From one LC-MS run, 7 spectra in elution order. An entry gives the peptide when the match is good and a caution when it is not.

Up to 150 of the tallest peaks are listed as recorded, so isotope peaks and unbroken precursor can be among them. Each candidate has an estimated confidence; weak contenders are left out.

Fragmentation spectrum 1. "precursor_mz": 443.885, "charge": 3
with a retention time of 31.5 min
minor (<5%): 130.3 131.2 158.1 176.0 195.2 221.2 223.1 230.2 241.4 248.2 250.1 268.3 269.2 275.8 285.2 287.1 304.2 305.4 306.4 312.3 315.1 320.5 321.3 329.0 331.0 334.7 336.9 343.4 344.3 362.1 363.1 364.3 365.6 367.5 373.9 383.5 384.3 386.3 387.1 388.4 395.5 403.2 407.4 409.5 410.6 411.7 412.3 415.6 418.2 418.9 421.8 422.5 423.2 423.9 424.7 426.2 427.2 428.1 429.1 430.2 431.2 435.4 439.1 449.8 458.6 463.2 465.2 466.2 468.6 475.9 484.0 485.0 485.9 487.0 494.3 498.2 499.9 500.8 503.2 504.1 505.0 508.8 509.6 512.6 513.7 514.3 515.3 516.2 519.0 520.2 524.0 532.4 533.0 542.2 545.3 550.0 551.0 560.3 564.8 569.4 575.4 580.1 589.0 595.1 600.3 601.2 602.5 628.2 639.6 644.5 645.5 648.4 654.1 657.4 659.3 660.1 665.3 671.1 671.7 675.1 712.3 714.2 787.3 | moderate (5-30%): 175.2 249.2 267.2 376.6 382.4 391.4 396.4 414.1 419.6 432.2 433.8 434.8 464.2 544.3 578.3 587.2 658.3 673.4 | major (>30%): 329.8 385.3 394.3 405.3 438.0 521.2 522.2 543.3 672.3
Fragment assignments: 175.2 [y1 +R], 304.2 [y2 +Q(deam)], 464.2 [y3 +C(cam)], 521.2 [y4 +G], 658.3 [y5 +H], 329.8 [y5^2], 394.3 [y6^2 +E], 494.3 [y8^2 +AE], 343.4 [b1 +(tmt)-I], 543.3 [b3 +AE], 672.3 [b4 +E], 405.3 [b5^2 +H], 433.8 [b6^2 +G], 513.7 [b7^2 +C(cam)], 578.3 [b8^2 +Q(deam)], 385.3 [y6-H2O^2], 515.3 [a3], 438.0 [p-H2O^3], 465.2 [y3 isotope], 522.2 [y4 isotope], 544.3 [b3 isotope], 659.3 [y5 isotope], 673.4 [b4 isotope]
Leading candidate: (tmt)-IAEEHGC(cam)Q(deam)R (prob. 99%)

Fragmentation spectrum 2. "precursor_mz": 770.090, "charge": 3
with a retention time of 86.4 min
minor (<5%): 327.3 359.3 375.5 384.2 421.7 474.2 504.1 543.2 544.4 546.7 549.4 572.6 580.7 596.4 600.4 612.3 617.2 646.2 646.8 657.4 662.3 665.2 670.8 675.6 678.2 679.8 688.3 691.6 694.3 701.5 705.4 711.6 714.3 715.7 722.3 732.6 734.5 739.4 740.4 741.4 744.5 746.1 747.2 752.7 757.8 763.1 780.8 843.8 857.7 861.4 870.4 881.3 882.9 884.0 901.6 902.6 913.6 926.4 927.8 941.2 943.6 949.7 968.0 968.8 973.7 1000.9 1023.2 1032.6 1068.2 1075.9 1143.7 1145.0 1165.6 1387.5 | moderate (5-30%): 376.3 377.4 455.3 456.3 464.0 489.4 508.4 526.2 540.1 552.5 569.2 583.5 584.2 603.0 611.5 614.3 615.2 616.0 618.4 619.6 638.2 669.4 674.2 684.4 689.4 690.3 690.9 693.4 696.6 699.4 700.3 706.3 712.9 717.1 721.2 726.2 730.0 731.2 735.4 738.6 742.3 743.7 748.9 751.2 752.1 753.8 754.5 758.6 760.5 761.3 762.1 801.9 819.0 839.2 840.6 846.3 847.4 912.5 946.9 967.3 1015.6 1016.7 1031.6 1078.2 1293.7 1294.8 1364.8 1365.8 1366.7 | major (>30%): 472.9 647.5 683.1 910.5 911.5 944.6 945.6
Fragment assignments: 376.3 [y1 +K(tmt)], 489.4 [y2 +L], 618.4 [y3 +E], 689.4 [y4 +A], 760.5 [y5 +A], 944.6 [y7 +PS], 472.9 [y7^2], 1015.6 [y8 +A], 508.4 [y8^2], 1143.7 [y10 +GA], 616.0 [y11^2 +S], 700.3 [y13^2 +PA], 735.4 [y14^2 +A], 614.3 [b4], 540.1 [b10^2], 1165.6 [b11 +S], 1293.7 [b13 +GA], 647.5 [b13^2], 1364.8 [b14 +A], 683.1 [b14^2], 846.3 [b18^2], 967.3 [b20^2 +EL], 600.4 [y3-H2O], 596.4 [b4-H2O], 693.4 [b5-H2O], 603.0 [b12-H2O^2], 910.5 [b8 or b19^2], 377.4 [y1 isotope], 615.2 [b4 isotope], 690.3 [y4 isotope], 945.6 [y7 isotope], 1365.8 [b14 isotope]
Leading candidate: (tmt)-EPSAPGAAPASGAAPSAAELK(tmt) (prob. 99%)

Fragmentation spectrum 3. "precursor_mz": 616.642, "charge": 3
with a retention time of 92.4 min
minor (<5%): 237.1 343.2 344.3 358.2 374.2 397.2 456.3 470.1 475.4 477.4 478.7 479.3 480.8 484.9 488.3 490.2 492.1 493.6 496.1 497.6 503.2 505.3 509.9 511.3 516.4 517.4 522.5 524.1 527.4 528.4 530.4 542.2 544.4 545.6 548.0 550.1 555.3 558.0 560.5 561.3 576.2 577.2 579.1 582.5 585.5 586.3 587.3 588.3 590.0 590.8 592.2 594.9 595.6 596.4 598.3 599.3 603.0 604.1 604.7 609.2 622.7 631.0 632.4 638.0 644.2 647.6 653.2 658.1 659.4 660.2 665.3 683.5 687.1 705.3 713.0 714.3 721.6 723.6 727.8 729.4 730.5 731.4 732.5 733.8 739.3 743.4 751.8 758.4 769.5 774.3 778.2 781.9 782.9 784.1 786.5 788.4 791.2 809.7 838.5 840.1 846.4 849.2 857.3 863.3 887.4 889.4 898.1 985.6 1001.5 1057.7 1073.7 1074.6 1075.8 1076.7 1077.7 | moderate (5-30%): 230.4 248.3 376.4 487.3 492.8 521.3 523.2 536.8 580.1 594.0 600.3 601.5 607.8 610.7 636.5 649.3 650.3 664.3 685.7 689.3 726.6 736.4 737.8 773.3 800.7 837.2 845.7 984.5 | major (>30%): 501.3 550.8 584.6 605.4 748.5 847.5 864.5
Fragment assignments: 374.2 [y3 +AQR], 521.3 [y4 +F], 649.3 [y5 +Q], 748.5 [y6 +V], 847.5 [y7 +V], 605.4 [b3 +(tmt)-EMD], 736.4 [b4 +M], 864.5 [b5 +Q], 1001.5 [b6 +H], 501.3 [b6^2], 550.8 [b7^2 +V], 600.3 [b8^2 +V], 664.3 [b9^2 +Q], 610.7 [p-H2O^3], 522.5 [y4 isotope], 650.3 [y5 isotope]
Leading candidate: (tmt)-EMDMQHVVQFAQR (prob. 99%)

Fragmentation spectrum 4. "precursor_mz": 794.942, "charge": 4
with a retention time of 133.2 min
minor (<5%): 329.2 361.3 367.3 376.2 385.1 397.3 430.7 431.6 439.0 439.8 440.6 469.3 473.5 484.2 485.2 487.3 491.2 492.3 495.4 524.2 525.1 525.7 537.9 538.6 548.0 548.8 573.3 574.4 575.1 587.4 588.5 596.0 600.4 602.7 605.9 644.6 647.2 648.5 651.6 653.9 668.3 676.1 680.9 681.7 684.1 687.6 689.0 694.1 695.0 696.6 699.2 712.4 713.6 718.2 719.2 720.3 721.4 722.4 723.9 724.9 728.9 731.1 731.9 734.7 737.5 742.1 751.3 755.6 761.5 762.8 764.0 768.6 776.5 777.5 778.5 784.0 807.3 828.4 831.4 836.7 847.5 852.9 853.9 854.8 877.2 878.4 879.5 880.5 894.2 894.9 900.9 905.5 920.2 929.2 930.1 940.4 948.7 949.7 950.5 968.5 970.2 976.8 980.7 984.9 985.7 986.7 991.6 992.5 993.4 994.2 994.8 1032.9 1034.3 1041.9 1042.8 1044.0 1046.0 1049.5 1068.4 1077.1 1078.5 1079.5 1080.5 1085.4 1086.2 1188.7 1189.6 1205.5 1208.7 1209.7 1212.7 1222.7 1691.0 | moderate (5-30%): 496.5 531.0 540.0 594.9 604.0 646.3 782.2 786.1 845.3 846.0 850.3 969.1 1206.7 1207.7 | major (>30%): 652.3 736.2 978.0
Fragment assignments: 978.0 [y4], 537.9 [y5^2 +P], 587.4 [y6^2 +V], 736.2 [y9^2 +PSL], 929.2 [y13^2], 878.4 [b6], 991.6 [b7 +L], 496.5 [b7^2], 540.0 [b8^2 +S], 1206.7 [b9 +Q], 604.0 [b9^2], 879.5 [b6 isotope], 992.5 [b7 isotope], 1207.7 [b9 isotope]
Leading candidate: (tmt)-MPDFSALSQP(ox)GTEVPSLVPDEK(tmt)K(tmt) picked at isotope +1 (prob. 85%); or something else (prob. 15%)

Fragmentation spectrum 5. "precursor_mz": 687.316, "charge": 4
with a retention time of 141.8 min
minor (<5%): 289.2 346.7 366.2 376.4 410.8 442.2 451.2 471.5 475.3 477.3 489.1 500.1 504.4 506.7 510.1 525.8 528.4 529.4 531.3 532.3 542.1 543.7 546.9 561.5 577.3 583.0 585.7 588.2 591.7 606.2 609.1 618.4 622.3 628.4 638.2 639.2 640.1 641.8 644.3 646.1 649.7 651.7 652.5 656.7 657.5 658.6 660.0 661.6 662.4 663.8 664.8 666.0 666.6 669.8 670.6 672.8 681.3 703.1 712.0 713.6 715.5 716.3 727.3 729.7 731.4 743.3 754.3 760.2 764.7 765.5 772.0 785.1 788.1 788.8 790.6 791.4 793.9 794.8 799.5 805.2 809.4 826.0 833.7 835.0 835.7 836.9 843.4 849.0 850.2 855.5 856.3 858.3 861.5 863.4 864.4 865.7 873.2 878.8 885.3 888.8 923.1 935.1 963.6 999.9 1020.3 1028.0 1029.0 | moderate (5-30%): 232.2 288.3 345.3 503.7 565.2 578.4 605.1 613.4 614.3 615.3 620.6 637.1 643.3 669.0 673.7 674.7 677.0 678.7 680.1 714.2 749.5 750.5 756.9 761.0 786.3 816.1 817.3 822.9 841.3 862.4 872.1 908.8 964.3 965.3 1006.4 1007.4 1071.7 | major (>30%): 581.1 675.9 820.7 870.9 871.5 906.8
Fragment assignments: no assignments
Leading candidate: unassigned

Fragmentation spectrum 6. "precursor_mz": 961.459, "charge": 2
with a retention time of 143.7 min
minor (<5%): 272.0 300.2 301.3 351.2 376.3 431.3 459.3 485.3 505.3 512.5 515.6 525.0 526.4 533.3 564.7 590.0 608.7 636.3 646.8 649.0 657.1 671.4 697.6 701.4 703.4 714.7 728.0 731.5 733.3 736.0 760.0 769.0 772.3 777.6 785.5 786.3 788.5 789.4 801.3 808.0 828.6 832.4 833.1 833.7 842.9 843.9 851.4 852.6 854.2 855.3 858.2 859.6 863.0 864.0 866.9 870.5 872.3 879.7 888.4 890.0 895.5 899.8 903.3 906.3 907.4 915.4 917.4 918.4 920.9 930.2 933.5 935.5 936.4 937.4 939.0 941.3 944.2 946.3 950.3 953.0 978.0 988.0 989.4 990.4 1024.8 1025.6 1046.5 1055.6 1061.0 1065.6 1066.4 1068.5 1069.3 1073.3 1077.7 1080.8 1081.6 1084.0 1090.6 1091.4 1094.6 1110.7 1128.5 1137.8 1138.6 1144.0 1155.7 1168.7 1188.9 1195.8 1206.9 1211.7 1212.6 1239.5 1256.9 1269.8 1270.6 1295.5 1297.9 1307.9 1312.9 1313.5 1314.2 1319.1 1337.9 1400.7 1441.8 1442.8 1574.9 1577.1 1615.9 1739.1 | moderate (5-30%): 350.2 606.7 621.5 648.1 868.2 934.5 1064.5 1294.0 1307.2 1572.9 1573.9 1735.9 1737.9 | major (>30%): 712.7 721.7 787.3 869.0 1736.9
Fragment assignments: 350.2 [y3 +YPA], 671.4 [b5], 1064.5 [b8 +TYE], 1211.7 [b9 +F], 1441.8 [b11 +TE], 1572.9 [b12 +M], 1735.9 [b13 +Y], 351.2 [y3 isotope], 1065.6 [b8 isotope]
Leading candidate: (tmt)-ALAGETYEFTEMYPA (prob. 90%)

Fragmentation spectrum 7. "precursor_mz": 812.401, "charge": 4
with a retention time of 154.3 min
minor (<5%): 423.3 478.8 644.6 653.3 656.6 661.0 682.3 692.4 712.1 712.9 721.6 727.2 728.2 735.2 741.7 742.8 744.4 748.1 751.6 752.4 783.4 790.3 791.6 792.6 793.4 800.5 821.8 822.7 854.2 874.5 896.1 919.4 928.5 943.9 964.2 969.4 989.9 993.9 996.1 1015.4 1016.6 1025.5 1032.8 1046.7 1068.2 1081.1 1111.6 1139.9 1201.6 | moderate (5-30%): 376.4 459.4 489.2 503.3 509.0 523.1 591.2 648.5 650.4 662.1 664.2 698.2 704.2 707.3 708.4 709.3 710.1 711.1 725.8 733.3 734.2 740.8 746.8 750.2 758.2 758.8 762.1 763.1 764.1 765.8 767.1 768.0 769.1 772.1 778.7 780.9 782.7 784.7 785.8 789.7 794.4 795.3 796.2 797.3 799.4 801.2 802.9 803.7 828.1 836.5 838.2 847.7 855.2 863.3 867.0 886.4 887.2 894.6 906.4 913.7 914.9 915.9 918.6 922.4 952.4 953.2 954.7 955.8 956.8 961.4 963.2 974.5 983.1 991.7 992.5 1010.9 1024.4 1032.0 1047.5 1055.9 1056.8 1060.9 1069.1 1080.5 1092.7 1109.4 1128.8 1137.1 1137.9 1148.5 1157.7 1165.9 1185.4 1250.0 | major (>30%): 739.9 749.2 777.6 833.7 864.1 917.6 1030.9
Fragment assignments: 503.3 [y5], 650.4 [y6 +F], 707.3 [y7 +G], 917.6 [y9 +PL], 459.4 [y9^2], 1030.9 [y10 +L], 864.1 [y16^2], 913.7 [y17^2 +V], 963.2 [y18^2 +V], 991.7 [y19^2 +G], 1055.9 [y20^2 +Q], 1137.1 [y21^2 +Y], 648.5 [b4], 749.2 [b5 +T], 974.5 [b7 +PQ], 1165.9 [b19^2], 708.4 [y7 isotope], 750.2 [b5 isotope], 918.6 [y9 isotope], 1032.0 [y10 isotope]
Leading candidate: (tmt)-MTEGTPQYQGVVVC(cam)NLGDLPLGFGVTAR, carrying a calcium ion in place of two protons (+37.947 Da) at an undetermined site (prob. 90%)

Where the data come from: The sample under study is from Paratrimastix pyriformis. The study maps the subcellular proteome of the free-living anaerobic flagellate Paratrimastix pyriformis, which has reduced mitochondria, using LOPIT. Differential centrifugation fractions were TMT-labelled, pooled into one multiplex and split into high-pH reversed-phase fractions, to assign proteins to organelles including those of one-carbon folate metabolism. Conditions of this sample: material: cells; tmt channels: differential centrifugation subcellular fractions (LOPIT). Proteins were subjected to digestion with trypsin. Spectra from Orbitrap Fusion, fragmentation method CID. Fragment tolerance: 0.5 m/z.